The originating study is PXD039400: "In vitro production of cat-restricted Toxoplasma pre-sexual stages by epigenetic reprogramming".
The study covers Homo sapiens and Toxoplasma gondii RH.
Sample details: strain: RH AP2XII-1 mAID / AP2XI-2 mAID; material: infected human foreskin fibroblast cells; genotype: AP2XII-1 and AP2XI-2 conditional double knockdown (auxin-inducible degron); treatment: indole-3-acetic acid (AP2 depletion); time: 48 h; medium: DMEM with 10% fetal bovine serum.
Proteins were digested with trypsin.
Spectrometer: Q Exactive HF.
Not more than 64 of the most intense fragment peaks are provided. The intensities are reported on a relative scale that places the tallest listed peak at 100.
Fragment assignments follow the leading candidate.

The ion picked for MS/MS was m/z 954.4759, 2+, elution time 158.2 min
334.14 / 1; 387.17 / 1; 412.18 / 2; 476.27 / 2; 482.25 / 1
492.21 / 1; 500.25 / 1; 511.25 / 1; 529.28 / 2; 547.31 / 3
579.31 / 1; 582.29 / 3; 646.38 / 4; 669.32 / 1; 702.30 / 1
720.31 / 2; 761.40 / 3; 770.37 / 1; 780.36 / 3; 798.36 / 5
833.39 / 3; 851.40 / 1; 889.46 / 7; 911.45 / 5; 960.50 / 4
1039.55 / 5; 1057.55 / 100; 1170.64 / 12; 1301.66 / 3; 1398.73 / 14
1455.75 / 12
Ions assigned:
  476.27 y4
  547.31 y5
  646.38 y6
  761.40 y7
  889.46 y9
  960.50 y10
  1057.55 y11
  529.28 y11^2+
  1170.64 y12
  1398.73 y14
  1455.75 y15
  851.40 b8
  1039.55 y11-H2O
  334.14 b3-H2O
  492.21 b5-H2O
  720.31 b7-H2O
  833.39 b8-H2O
  387.17 internal TGPM
  412.18 internal PAGAD
  511.25 internal PAGADV
Leading candidate: TSYTGPMLPAGADVASELK [secure]
PTMs: none
Monoisotopic mass: 1906.9346 Da
Mass error: +1.4 ppm
Bonds covered: 10 of 18
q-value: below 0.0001
Species: Toxoplasma gondii
Neutral mass: 1906.937 Da